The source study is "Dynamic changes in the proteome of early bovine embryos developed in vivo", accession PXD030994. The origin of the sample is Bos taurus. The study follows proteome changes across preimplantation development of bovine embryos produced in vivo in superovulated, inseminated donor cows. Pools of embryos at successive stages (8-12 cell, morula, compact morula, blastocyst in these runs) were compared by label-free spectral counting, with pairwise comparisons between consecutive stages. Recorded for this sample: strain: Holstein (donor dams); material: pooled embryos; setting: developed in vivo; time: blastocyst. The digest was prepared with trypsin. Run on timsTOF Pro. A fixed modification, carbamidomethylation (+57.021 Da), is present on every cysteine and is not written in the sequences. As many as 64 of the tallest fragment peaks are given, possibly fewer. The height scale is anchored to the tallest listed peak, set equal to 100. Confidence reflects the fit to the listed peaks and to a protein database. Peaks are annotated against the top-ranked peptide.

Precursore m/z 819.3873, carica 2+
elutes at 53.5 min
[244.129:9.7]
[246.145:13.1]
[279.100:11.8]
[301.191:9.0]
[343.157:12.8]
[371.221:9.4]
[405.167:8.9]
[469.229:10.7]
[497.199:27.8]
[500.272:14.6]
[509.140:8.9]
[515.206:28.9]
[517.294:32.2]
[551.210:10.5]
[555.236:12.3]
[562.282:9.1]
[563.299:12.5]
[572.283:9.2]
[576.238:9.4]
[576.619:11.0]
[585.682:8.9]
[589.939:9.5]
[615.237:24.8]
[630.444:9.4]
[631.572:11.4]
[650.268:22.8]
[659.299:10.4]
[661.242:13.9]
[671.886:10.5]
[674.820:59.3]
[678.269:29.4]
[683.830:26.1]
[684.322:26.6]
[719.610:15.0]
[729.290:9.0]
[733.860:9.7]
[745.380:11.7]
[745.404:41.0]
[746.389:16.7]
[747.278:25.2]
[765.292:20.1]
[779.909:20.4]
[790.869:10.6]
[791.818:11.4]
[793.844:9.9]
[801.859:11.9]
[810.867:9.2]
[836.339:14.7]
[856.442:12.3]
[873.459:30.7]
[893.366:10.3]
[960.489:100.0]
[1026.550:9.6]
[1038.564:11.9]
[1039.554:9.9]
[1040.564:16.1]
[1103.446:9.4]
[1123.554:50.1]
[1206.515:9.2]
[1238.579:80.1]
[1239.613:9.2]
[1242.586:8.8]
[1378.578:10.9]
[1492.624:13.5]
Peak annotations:
m/z 960.489: y8
m/z 1238.579: y10
m/z 674.820: y11-H2O²⁺
m/z 1123.554: y9
m/z 745.404: y6
m/z 517.294: y4
m/z 873.459: y7
m/z 678.269: b6
m/z 515.206: b5
m/z 497.199: b5-H2O
m/z 650.268: a6
m/z 765.292: b7
m/z 500.272: y4-NH3
m/z 661.242: b6-NH3
m/z 343.157: internal DVQ
m/z 856.442: y7-NH3
m/z 1378.578: b12
m/z 790.869: y13²⁺
m/z 244.129: a3
m/z 1103.446: b10-H2O
m/z 810.867: p-NH3²⁺
m/z 562.282: y9²⁺
Putative peptide: GDVQDYSQDLQEIK
Match probability: 90%
Modifications: none; Molecular formula: C69H108N18O28; Calculated monoisotopic mass: 1636.7580 Da; Mass error: +1.2 ppm; Cleavages seen: 8 of 13; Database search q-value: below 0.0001; Species: Bos taurus; Order taken from the database: D2-Q4, D9-L10, Q11-E12, I13-K14